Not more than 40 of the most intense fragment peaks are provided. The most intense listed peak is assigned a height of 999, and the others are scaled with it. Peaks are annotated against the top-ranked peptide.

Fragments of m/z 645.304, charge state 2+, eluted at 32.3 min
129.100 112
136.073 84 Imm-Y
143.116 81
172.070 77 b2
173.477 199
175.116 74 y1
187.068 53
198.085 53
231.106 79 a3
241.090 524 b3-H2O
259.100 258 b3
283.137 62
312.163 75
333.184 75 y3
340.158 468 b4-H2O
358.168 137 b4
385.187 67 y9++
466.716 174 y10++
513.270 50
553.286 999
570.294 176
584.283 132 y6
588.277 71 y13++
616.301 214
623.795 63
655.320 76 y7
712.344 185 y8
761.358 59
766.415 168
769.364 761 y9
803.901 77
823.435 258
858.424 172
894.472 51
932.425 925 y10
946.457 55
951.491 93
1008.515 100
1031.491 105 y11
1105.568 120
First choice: [+43.0058]-AGSVYGGAGGHGTR
Posterior probability: 90%
Theoretical neutral mass: 1288.5909 Da | Intensity explained: 56% | Protein match: Type I cytoskeletal 13-like protein (ROHU_035635, A0A498LA53)

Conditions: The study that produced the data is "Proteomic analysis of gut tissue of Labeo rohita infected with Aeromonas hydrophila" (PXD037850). In terms of species, the sample is from Labeo rohita. SDS lysis, FASP trypsin digestion, C18 tip cleanup; 1 ug peptides on Easy-nLC 1200 with Orbitrap Fusion, 120 min gradient, DDA, label-free quantification. Recorded for this sample: material: intestine tissue; treatment: vehicle (PBS injection); time: 48 hours post infection. Digestion of the proteins employed trypsin. Spectra were recorded on Orbitrap Fusion using HCD fragmentation.